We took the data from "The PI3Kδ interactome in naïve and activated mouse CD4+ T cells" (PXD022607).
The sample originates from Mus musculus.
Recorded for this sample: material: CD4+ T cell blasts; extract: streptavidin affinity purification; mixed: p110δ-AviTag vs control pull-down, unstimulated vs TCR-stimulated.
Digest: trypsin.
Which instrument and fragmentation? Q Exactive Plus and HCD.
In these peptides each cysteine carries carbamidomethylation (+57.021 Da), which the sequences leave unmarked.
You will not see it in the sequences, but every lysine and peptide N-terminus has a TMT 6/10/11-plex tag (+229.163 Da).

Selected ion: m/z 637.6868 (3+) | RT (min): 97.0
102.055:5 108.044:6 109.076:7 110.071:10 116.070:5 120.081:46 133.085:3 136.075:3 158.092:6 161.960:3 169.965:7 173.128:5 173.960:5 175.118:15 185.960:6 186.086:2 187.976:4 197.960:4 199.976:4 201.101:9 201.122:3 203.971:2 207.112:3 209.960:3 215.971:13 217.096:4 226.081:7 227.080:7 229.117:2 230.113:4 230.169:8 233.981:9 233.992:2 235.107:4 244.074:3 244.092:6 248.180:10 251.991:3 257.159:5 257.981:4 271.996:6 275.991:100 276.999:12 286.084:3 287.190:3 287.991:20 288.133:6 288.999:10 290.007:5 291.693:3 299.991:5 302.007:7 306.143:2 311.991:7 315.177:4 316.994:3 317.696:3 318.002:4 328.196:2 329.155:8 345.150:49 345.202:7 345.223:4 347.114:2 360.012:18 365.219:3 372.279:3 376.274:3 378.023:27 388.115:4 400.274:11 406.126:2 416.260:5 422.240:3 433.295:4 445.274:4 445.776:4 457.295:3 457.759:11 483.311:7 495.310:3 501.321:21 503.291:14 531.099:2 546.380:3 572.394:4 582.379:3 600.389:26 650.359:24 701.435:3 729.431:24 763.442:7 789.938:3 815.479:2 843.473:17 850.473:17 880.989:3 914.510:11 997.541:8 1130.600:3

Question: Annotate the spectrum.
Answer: 175.118 y1, 345.223 y3, 416.260 y4, 503.291 y5, 650.359 y6, 763.442 y7, 850.473 y8, 997.541 y9, 287.190 b1, 400.274 b2, 501.321 b3, 600.389 b4, 729.431 b5, 843.473 b6, 914.510 b7, 158.092 y1-NH3, 257.159 y2-NH3, 328.196 y3-NH3, 483.311 b3-H2O, 582.379 b4-H2O, 1130.600 b9-H2O, 372.279 a2, 572.394 a4, 701.435 a5, 815.479 a6, 230.113 internal-SAA, 288.133 internal-AFS-H2O, 306.143 internal-AFS, 102.055 E immonium, 120.081 F immonium, 230.169 cleaved tag

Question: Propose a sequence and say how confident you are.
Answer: GITVENAFSLFSAAVR (near certain)

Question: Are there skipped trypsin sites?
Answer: No site was missed.

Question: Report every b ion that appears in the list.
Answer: b1, b2, b3, b4, b5, b6 and b7.

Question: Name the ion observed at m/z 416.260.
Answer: The annotation at m/z 416.260 is y4, which stands for the last 4 residues (AAVR), charge 1+.